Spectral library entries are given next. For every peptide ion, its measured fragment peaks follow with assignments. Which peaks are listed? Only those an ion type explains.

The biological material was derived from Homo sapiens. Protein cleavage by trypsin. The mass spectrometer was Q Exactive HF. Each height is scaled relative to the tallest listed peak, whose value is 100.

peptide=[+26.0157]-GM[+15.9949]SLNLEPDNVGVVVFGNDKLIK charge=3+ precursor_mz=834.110
102.0555,10.2 <imm E>
120.0809,19.8 <imm F>
129.1024,39.3 <y1-H2O>
130.0863,11.7 <y1-NH3>
147.1128,41.1 <y1>
186.1240,100.0 <internal NV-CO>
200.1393,14.7 <internal LN-CO>
203.0846,45.7 <a2>
214.1184,45.4 <internal NV>
228.1337,60.4 <internal LN>
231.0797,50.7 <b2>
271.1400,9.8 <internal NVG>
300.1003,84.3 <b3-H2O>
315.1665,22.5 <internal SLN>
318.1111,57.7 <b3>
327.1304,49.7 <internal PDN>
413.1788,12.5 <b4-H2O>
528.2109,18.3 <b5-NH3>
545.2357,17.4 <b5>
582.2878,12.9 <internal PDNVGV>
640.3088,15.1 <b6-H2O>
787.4673,23.4 <y7>
857.4772,86.2 <y16++>
912.9998,21.6 <y17-H2O++>
921.9968,15.2 <y17++>
934.5254,66.3 <y8>
1033.5945,64.4 <y9>
1132.6658,66.1 <y10>
1288.7482,58.8 <y12>
1713.9633,19.6 <y16>
Confidence: good

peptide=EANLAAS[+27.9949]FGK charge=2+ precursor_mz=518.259
102.0554,15.5 <a1>
120.0810,49.2 <imm F>
129.1024,65.3 <y1-H2O>
130.0866,7.0 <y1-NH3>
147.1132,15.2 <y1>
173.0922,35.4 <a2>
183.0764,48.3 <b2-H2O>
186.1247,7.6 <y2-H2O>
200.1399,11.6 <internal NL-CO>
201.0875,8.0 <b2>
204.1343,28.2 <y2>
228.1349,7.4 <internal NL>
297.1205,100.0 <b3-H2O>
315.1287,8.8 <b3>
351.2025,14.3 <y3>
410.2049,11.0 <b4-H2O>
448.2188,10.9 <y4-H2O>
466.2261,11.3 <y4>
537.2614,55.7 <y5>
608.3058,84.4 <y6>
721.3892,13.4 <y7>
835.4353,14.1 <y8>
Confidence: good